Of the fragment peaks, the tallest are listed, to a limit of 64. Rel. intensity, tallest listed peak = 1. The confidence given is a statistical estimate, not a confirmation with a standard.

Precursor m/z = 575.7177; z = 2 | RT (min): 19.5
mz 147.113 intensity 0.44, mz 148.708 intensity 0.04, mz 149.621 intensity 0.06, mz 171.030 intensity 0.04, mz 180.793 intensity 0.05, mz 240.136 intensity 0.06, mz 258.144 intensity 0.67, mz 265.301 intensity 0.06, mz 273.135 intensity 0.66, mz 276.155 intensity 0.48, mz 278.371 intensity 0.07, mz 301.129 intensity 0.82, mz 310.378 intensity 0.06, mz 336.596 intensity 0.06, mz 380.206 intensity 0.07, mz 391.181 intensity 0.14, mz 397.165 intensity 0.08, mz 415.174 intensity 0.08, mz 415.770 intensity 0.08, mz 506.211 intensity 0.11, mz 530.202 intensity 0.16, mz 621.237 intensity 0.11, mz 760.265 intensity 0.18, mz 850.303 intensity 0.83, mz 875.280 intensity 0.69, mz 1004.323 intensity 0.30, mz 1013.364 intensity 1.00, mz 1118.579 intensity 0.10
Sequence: HYNDDDDEK, fairly confident
PTMs: none
Elemental formula: C46H63N13O22
Calculated monoisotopic mass: 1149.4211 Da
Bond coverage: 8 of 8
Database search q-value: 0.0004
Neutral mass: 1149.421 Da
Fragment assignments: y1 = 147.113 | y2-18 = 258.144 | a2 = 273.135 | y2 = 276.155 | b2 = 301.129 | y3 = 391.181 | b3-18 = 397.165 | b3 = 415.174 | y4 = 506.211 | b4 = 530.202 | y5 = 621.237 | b6 = 760.265 | y7 = 850.303 | b7 = 875.280 | b8 = 1004.323 | y8 = 1013.364

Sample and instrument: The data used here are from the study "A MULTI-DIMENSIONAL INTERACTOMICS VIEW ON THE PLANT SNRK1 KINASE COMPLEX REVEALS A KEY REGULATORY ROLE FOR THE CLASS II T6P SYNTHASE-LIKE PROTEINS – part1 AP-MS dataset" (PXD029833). The sample originates from Arabidopsis thaliana. The protease used was trypsin.